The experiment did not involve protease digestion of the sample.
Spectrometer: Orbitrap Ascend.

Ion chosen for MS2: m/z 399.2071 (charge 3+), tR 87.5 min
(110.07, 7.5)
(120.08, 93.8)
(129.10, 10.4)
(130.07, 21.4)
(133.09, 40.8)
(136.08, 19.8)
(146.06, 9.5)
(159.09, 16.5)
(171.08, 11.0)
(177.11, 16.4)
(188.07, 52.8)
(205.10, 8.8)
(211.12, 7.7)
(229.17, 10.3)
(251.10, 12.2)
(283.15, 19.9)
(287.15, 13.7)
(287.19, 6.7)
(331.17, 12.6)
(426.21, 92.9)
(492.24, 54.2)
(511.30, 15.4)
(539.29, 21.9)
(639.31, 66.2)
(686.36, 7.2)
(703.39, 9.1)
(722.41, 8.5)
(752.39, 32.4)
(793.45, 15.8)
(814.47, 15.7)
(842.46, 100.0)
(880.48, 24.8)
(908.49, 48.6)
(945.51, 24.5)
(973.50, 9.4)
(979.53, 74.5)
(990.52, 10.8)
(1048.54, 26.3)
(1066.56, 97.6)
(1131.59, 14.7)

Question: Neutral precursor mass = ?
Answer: The neutral mass is 1194.599 Da, from (m/z − 1.00728) × 3.

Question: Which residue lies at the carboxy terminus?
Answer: W (tryptophan).

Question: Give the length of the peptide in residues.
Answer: Length: 9 residues.

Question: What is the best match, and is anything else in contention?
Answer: ESARLFRMW
Est. probability: 99%

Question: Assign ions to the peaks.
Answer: 120.08 (immonium F); 159.09 (immonium W); 205.10 (y1); 426.21 (b4-H2O); 492.24 (y3); 539.29 (b5-H2O); 639.31 (y4); 686.36 (b6-H2O); 752.39 (y5); 842.46 (b7-H2O); 908.49 (y6); 973.50 (b8-H2O); 979.53 (y7); 1066.56 (y8)

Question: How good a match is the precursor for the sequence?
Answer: A theoretical m/z of 399.2062 puts the error at +2.2 ppm.